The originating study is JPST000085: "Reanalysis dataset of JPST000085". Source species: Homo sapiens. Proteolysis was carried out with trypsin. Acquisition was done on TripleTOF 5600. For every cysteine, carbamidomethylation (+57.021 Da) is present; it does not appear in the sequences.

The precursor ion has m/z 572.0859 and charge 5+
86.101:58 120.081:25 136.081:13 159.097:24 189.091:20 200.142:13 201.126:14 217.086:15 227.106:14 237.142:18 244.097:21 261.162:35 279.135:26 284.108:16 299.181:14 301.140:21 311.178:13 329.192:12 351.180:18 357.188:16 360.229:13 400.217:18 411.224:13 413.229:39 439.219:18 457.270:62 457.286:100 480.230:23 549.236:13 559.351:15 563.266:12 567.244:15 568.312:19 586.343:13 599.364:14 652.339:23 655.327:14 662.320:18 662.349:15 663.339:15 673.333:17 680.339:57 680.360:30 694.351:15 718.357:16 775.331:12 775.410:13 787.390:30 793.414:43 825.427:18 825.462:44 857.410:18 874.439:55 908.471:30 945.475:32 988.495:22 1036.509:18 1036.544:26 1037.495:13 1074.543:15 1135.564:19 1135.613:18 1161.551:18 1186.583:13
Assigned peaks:
* 360.229 = y3+
* 457.270 = y4+
* 787.390 = y7+
* 874.439 = y8+
* 945.475 = y9+
* 1161.551 = y11+
* 351.180 = b3+
* 567.244 = b5+
* 680.339 = b6+
* 793.414 = b7+
* 1036.509 = b9+
* 1135.564 = b10+
* 718.357 = b12++
* 568.312 = y5-H2O+
* 857.410 = y8-NH3+
* 549.236 = b5-H2O+
* 662.320 = b6-H2O+
* 775.410 = b7-H2O+
* 120.081 = Imm-F
Matches:
- VHNESILDQVWNIFSEASNSEPVNK	99%
Chemical formula: C125H190N34O43 | Mass error: +7.2 ppm | Intensity explained: 34% | Cleavages seen: 13 of 24 | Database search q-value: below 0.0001 | Source protein: Cell growth-regulating nucleolar protein (LYAR, Q9NX58) | Protein positions: 124-148 | Measured neutral mass: 2855.393 Da | Residues the ladder does not order: V1-N3, E4-S5, D8-Q9, W11-N12, I13-F14, S15-E16, N19-E21, V23-K25